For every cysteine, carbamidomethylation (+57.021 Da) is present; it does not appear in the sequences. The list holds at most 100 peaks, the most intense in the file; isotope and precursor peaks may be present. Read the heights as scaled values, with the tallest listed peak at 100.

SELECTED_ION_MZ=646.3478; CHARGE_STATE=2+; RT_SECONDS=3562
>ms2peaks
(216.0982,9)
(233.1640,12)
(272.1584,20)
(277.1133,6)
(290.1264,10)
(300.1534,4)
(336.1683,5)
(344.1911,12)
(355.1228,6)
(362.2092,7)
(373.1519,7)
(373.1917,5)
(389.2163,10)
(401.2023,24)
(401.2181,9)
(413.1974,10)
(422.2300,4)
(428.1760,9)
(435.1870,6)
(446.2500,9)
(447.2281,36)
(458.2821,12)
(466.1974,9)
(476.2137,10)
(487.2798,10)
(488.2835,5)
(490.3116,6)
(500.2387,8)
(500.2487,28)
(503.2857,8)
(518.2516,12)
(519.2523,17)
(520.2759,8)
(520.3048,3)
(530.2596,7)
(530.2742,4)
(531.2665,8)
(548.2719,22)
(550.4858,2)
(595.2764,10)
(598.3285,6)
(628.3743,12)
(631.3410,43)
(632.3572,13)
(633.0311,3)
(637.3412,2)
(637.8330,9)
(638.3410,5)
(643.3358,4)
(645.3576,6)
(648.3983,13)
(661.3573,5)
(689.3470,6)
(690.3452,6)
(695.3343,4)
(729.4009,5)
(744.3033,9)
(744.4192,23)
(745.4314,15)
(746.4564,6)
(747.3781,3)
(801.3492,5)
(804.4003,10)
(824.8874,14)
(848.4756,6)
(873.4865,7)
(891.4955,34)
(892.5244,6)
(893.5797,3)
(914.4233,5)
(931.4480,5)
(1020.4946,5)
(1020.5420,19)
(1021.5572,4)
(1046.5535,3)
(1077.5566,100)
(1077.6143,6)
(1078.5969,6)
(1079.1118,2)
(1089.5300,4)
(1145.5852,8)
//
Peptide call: TLGEFIIENQK 0.99
Elemental formula: C58H94N14O19; Calculated monoisotopic mass: 1290.6820 Da; Error: -0.7 ppm; Backbone bonds with an ion: 8 of 10; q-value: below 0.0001; Source protein: Fructose-1,6-bisphosphatase class 1 (fbp, A5FMJ5); Residues: 7-17; Protein's organism: Flavobacterium johnsoniae; Observed mass: 1290.681 Da; Stretches of unproven order: T1-L2, N9-Q10
Interpreted peaks: 272.1584 = b3 | 300.1534 = LGE internal | 389.2163 = y3 | 401.2023 = b4 | 446.2500 = y7++ | 500.2487 = y4-H2O | 503.2857 = EFII internal | 518.2516 = y4 | 520.2759 = a5 | 530.2596 = b5-H2O | 530.2742 = y9-H2O++ | 548.2719 = b5 | 631.3410 = y5 | 637.3412 = precursor-H2O++ | 637.8330 = precursor-NH3++ | 643.3358 = b6-H2O | 661.3573 = b6 | 744.4192 = y6 | 873.4865 = y7-H2O | 891.4955 = y7 | 1020.5420 = y8 | 1077.5566 = y9 | 1145.5852 = b10

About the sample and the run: The sample was obtained from Flavobacterium johnsoniae. Sample conditions: medium: CYE medium. The protein sample was treated with trypsin for digestion. Instrument used: timsTOF Pro.